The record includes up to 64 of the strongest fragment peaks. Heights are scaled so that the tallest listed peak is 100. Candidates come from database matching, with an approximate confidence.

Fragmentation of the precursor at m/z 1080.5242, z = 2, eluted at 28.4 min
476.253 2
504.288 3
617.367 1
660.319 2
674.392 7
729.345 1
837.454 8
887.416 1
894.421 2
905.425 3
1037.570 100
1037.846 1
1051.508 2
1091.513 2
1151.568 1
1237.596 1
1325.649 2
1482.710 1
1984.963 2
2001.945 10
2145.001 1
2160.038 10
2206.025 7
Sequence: STSVTTTSSASVTTTSNASGR[+0.9840]R
Estimated probability: 30%
Precursor neutral mass: 2159.034 Da
Interpreted peaks: y4 (476.253), y10 (1051.508), y12 (1237.596), y15 (1482.710), b7-H2O (660.319), b10-H2O (905.425), b12-H2O (1091.513), p (2160.038)

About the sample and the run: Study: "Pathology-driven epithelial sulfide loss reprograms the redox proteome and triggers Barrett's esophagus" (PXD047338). The analysed material came from Homo sapiens. Enzyme: trypsin. Note that the instrument was timsTOF Pro 2.